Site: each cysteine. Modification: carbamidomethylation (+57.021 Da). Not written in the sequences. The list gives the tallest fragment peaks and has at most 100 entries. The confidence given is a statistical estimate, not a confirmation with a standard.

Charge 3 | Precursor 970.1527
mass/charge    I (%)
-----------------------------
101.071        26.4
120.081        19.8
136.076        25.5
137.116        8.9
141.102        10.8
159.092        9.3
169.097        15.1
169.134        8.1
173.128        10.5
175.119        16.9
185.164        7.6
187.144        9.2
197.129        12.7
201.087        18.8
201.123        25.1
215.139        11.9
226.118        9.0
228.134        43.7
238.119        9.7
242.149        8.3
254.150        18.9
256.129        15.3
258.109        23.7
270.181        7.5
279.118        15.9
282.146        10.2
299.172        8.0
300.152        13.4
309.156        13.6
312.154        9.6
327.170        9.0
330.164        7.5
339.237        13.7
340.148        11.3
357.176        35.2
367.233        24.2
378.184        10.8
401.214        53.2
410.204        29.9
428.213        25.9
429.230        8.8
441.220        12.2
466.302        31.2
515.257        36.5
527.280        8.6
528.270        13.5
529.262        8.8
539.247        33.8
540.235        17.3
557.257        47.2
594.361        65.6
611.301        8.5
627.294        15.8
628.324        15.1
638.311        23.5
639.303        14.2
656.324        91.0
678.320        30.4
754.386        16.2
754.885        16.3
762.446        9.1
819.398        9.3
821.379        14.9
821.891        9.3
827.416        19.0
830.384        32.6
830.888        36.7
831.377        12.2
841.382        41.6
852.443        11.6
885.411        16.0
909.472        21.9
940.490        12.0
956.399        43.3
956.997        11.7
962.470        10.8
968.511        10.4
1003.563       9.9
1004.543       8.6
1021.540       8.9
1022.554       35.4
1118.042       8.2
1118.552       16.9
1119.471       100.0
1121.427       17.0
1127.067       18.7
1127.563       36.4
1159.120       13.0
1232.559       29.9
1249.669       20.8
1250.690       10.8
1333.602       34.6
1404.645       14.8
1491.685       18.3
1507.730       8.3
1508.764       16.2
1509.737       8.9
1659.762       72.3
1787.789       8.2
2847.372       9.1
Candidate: EAVQEVPVGLVQPASATLYDYYNPER
Estimated probability: 99%
Modifications: none; Formula: C131H198N32O43; Intensity explained: 74%; Order not shown by the fragments: E1-A2, P7-V8, V11-Q12, P13-A14, P24-E25
Fragment ions: y1 at 175.119 | y3 at 401.214 | y4 at 515.257 | y5 at 678.320 | y6 at 841.382 | y7 at 956.399 | y8 at 1119.471 | y9 at 1232.559 | y10 at 1333.602 | y11 at 1404.645 | y12 at 1491.685 | y14 at 1659.762 | y14²⁺ at 830.384 | y20²⁺ at 1127.067 | b2 at 201.087 | b3 at 300.152 | b4 at 428.213 | b5 at 557.257 | b6 at 656.324 | b8 at 852.443 | b9 at 909.472 | b10 at 1022.554 | b12 at 1249.669 | y14-H2O²⁺ at 821.379 | y15-H2O²⁺ at 885.411 | y20-NH3²⁺ at 1118.552 | b3-H2O at 282.146 | b4-H2O at 410.204 | b5-H2O at 539.247 | b5-NH3 at 540.235 | b6-H2O at 638.311 | b6-NH3 at 639.303 | b10-H2O at 1004.543 | a5 at 529.262 | internal-PA-CO at 141.102 | internal-PA at 169.097 | internal-VP-CO at 169.134 | internal-TL-CO at 187.144 | internal-VP at 197.129 | internal-TL at 215.139 | internal-QP at 226.118 | internal-VQ at 228.134 | internal-PAS-H2O at 238.119 | internal-PVG at 254.150 | internal-PAS at 256.129 | internal-QE at 258.109 | internal-VGL at 270.181 | internal-AVQ at 299.172 | internal-VQE at 357.176 | internal-PVGL at 367.233 | internal-PVGLV at 466.302 | internal-PVGLVQ at 594.361 | imm. Q at 101.071 | imm. Y at 136.076 | y14²⁺ iso1 at 830.888 | y20²⁺ iso1 at 1127.563

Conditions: Organism of origin: Homo sapiens. Experimental condition: material: prostate tissue (FFPE); method: Super-SILAC spike-in, Q Exactive; extract: whole cell protein extract, FASP, SAX fractionated. Note that fragmentation was by HCD.